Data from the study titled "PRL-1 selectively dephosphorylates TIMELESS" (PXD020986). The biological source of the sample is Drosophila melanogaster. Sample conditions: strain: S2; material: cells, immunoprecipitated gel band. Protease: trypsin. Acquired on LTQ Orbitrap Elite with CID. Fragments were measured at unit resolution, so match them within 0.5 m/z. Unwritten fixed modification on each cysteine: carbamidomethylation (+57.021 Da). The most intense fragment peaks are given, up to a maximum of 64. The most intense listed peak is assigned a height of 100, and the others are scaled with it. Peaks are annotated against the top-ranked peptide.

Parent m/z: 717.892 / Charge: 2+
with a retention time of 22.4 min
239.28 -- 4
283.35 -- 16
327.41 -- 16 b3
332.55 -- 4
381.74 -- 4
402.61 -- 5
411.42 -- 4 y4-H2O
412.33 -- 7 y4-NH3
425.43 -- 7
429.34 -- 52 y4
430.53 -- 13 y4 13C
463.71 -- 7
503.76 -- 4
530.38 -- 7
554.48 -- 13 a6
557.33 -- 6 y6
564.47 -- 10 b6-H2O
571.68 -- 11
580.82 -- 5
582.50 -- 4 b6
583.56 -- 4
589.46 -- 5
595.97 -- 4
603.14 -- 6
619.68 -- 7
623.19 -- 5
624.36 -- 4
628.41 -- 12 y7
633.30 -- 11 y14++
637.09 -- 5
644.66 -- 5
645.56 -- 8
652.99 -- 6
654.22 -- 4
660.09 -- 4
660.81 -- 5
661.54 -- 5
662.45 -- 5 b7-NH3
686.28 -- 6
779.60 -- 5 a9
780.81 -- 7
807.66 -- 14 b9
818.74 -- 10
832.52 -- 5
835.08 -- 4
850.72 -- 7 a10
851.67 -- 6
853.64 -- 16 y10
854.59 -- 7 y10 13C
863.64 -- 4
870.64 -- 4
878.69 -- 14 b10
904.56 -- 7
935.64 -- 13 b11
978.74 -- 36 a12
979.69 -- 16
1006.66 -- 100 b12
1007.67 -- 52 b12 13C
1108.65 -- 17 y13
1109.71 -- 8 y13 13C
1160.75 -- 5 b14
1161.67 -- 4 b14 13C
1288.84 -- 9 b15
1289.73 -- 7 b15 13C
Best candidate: LGRPGTPGAAGAPGQK
Conf.: 99%
Modified residues: none; Share of listed intensity explained: 68%; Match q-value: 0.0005; Measured neutral mass: 1433.769 Da